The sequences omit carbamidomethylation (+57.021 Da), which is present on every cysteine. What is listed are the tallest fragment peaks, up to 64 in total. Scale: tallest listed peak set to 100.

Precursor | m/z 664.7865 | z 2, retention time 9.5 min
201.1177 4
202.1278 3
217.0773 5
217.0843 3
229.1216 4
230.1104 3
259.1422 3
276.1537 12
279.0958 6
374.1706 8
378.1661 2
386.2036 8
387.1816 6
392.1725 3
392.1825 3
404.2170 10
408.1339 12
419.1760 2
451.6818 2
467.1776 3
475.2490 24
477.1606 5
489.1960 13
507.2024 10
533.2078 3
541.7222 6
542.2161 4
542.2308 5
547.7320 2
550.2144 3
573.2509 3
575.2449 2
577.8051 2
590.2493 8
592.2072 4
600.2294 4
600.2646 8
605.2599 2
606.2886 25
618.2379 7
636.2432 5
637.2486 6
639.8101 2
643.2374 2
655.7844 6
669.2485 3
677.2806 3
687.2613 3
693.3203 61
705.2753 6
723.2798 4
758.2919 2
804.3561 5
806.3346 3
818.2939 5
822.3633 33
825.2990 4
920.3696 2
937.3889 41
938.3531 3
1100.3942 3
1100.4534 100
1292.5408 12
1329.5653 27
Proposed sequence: EVYDESMAQEK
Estimated probability: 0.99
Alternatives: none
Monoisotopic mass: 1327.5602 Da
Error: -1.3 ppm
Matched intensity: 71%
Backbone bonds with an ion: 9 of 10
Protein: Protein SNQ2 (SNQ2, P32568)
Protein's organism: Saccharomyces cerevisiae
Observed mass: 1327.558 Da
Order taken from the database: E10-K11
Fragment ions:
  276.1537 y2
  279.0958 internal-YD
  374.1706 b3-H2O
  378.1661 internal-VYD
  386.2036 y3-H2O
  387.1816 y3-NH3
  392.1825 b3
  404.2170 y3
  475.2490 y4
  489.1960 b4-H2O
  507.2024 b4
  541.7222 y9-H2O^2
  542.2161 y9-NH3^2
  600.2646 y10^2
  606.2886 y5
  618.2379 b5-H2O
  636.2432 b5
  655.7844 p-H2O^2
  693.3203 y6
  705.2753 b6-H2O
  723.2798 b6
  804.3561 y7-H2O
  822.3633 y7
  920.3696 y8-NH3
  937.3889 y8
  1100.4534 y9

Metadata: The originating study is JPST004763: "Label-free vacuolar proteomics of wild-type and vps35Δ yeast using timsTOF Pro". Sampled organism(s): Saccharomyces cerevisiae. Vacuoles were isolated from wild-type and vps35 deletion Saccharomyces cerevisiae grown to stationary phase and analysed by label-free proteomics. The aim was to identify retromer cargoes that accumulate in vacuoles when the retromer subunit Vps35 is missing. Sample details: strain: BY4741; material: isolated vacuoles; genotype: vps35 deletion; time: stationary phase. The digesting enzyme was trypsin. What were the spectra measured on? timsTOF Pro.